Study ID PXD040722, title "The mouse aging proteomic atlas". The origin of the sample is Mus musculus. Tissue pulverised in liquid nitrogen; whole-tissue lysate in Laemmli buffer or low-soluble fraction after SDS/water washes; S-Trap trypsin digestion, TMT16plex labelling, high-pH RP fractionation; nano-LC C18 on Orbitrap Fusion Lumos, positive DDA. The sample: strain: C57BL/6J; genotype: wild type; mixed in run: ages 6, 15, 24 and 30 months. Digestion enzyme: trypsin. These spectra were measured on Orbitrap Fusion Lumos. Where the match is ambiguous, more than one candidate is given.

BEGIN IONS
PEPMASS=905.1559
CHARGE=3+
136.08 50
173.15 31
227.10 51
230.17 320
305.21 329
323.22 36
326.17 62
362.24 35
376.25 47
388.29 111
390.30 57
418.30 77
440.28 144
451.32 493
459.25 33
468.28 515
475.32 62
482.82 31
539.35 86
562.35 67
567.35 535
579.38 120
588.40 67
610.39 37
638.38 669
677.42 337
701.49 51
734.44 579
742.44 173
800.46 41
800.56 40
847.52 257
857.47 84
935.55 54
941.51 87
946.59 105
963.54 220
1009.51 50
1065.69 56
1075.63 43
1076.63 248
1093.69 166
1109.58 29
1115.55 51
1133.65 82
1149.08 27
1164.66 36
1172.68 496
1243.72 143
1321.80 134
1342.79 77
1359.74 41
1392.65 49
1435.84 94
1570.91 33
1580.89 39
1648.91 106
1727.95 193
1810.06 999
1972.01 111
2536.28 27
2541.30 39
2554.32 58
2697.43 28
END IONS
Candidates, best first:
1. [TMTpro]-IK[TMTpro]NEIDNYEEDYQK[TMTpro] (prob. 99%)
Calculated monoisotopic mass: 2712.4428 Da | Precursor error: +1.1 ppm | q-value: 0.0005 | Source protein: Spectrin beta chain, non-erythrocytic 1 (Sptbn1, Q62261) | Location: 1107-1120 | Taxon: Mus musculus | Neutral mass: 2712.446 Da | Cleavage: one end was not made by the enzyme | Residues the ladder does not order: K2-N3, I5-D6
Ions assigned:
- y1, 451.32
- y2, 579.38
- y3, 742.44
- y4, 857.47
- y6, 1115.55
- y8, 1392.65
- b1, 418.30
- b3++, 482.82
- b4, 1093.69
- b6, 1321.80
- b7, 1435.84
- b9, 1727.95
- b11, 1972.01
- y2-NH3, 562.35
- b8-H2O, 1580.89
- a1, 390.30
- a4, 1065.69
- Y immonium, 136.08
- intact tag, 305.21